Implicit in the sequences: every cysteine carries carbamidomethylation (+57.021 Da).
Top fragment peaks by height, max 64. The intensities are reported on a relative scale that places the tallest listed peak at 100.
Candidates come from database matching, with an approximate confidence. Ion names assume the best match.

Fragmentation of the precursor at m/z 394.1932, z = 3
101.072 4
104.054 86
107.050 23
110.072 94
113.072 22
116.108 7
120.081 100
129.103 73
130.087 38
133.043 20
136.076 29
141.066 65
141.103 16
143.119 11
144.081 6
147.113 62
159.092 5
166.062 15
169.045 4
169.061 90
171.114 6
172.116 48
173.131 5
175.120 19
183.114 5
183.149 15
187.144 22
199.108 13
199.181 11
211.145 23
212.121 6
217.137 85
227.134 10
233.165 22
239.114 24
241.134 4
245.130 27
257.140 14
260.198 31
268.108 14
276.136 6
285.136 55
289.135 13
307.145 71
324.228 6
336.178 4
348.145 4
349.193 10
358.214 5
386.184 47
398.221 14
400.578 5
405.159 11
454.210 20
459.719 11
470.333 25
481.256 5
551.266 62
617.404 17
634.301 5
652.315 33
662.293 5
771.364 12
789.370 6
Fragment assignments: 147.113 -> y1 +K; 307.145 -> y2 +C; 454.210 -> y3 +F; 551.266 -> y4 +P; 276.136 -> y4++; 652.315 -> y5 +T; 789.370 -> y6 +H; 245.130 -> b2 +MI; 129.103 -> y1-H2O; 130.087 -> y1-NH3; 289.135 -> y2-H2O; 634.301 -> y5-H2O; 771.364 -> y6-H2O; 386.184 -> y6-H2O++; 459.719 -> y7-H2O++; 217.137 -> a2; 171.114 -> internal TP-CO; 199.108 -> internal TP; 239.114 -> internal HT; 257.140 -> internal FH-CO; 285.136 -> internal FH; 398.221 -> internal IFH; 405.159 -> internal PFC; 104.054 -> M immonium; 110.072 -> H immonium; 120.081 -> F immonium; 133.043 -> C(cam) immonium
Assignment: MIFHTPFCK
Estimated confidence: 0.99
Mods: only the fixed ones
Chemical formula: C55H81N13O12S2
Precursor error: +0.7 ppm
Matched intensity: 62%
Precursor neutral mass: 1179.558 Da

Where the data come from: The material is from Homo sapiens. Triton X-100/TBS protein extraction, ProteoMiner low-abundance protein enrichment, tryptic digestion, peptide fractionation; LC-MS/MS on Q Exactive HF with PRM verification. These are HCD spectra.